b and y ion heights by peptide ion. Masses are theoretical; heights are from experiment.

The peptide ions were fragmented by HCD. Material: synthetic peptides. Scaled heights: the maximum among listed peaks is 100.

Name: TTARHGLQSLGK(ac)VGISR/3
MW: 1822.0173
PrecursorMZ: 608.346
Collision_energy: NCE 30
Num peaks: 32
175.1190 8 y1
203.1026 6 b2
262.1510 7 y2
312.6642 8 b6 2+
351.2189 3 y6 2+
369.2063 12 b7 2+
375.2350 2 y3
430.2408 8 b4
432.2565 52 y4
433.2356 52 b8 2+
476.7516 42 b9 2+
479.7876 2 y9 2+
531.3250 45 y5
533.2936 7 b10 2+
561.8044 9 b11 2+
567.2997 7 b5
624.3212 9 b6
646.8571 22 b12 2+
696.3913 10 b13 2+
697.3992 4 y13 2+
701.4304 14 y6
737.4053 23 b7
758.4519 100 y7
810.9683 20 y15 2+
861.4921 3 y16 2+
865.4639 9 b8
871.5359 16 y8
952.4959 4 b9
958.5680 33 y9
1065.5800 2 b10
1086.6266 7 y10
1122.6014 6 b11

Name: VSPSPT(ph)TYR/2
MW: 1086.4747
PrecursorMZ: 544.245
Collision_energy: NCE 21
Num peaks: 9
187.1077 7 b2
338.1823 2 y2
359.1520 2 y5 2+
371.1925 1 b4
451.1944 100 y7 2+
494.7104 10 y8 2+
717.2968 7 y5
804.3287 2 y6
901.3815 11 y7

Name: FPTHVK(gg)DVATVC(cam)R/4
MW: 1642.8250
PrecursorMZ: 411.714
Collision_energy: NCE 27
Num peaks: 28
168.0784 1 y2 2+
175.1190 13 y1
217.6126 8 y3 2+
242.1212 2 b4 2+
245.1284 4 b2
268.1365 5 y4 2+
313.8276 1 b7 3+
335.1496 100 y2
412.7243 2 b6 2+
434.2180 86 y3
437.2348 3 b11 3+
470.2378 9 b7 2+
483.2350 14 b4
499.5928 2 y12 3+
519.7720 9 b8 2+
531.7717 1 y8 2+
535.2657 95 y4
555.2905 8 b9 2+
581.3058 1 y9 2+
582.3035 7 b5
605.8144 3 b10 2+
606.3028 18 y5
655.3486 2 b11 2+
705.3712 2 y6
735.3639 2 b12 2+
824.4413 3 b6
939.4683 6 b7
1038.5367 2 b8

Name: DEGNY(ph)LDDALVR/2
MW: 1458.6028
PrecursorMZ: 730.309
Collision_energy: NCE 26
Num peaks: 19
175.1190 33 y1
245.0768 27 b2
274.1874 25 y2
302.0983 11 b3
387.2714 22 y3
416.1412 12 b4
458.3085 20 y4
573.3355 29 y5
579.7632 20 y9 2+
608.2739 100 y10 2+
659.1708 31 b5
672.7952 5 y11 2+
688.3624 70 y6
772.2549 7 b6
801.4465 78 y7
1044.4762 44 y8
1158.5190 11 y9
1186.4299 2 b10
1215.5405 27 y10

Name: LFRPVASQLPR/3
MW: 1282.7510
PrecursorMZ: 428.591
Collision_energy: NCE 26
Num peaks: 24
136.5895 3 y2 2+
175.1190 24 y1
257.1608 5 y4 2+
257.6605 3 b4 2+
261.1598 4 b2
272.1717 53 y2
300.6768 8 y5 2+
307.1947 9 b5 2+
342.7132 17 b6 2+
385.2558 65 y3
386.2292 7 b7 2+
417.2609 18 b3
450.2585 5 b8 2+
512.3065 37 y9 2+
513.3143 55 y4
514.3137 16 b4
585.8408 100 y10 2+
600.3464 54 y5
613.3820 35 b5
671.3835 18 y6
684.4191 51 b6
771.4512 15 b7
867.5047 4 y8
899.5098 15 b8

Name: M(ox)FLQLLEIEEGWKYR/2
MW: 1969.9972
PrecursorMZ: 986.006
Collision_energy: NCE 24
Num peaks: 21
175.1190 12 y1
295.1111 38 b2
338.1823 25 y2
408.1952 50 b3
466.2773 12 y3
536.2537 38 b4
649.3378 50 b5
709.3780 38 y5
762.4219 25 b6
782.4119 38 y12 2+
838.4206 25 y6
838.9540 38 y13 2+
891.4645 38 b7
967.4632 88 y7
1004.5485 25 b8
1080.5472 50 y8
1133.5911 12 b9
1209.5898 100 y9
1322.6740 88 y10
1435.7579 62 y11
1563.8165 50 y12

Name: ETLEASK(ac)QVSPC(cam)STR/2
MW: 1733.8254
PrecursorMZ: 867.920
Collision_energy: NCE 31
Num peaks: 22
175.1190 5 y1
231.0975 8 b2
276.1666 4 y2
344.1816 8 b3
363.1987 6 y3
473.2242 7 b4
523.2293 4 y4
544.2613 7 b5
552.7770 2 y9 2+
620.2820 74 y5
631.2933 1 b6
707.3141 100 y6
801.3989 1 b7
806.3825 46 y7
929.4575 3 b8
934.4411 56 y8
1028.5259 3 b9
1104.5466 29 y9
1191.5786 60 y10
1262.6157 44 y11
1391.6583 15 y12
1504.7424 2 y13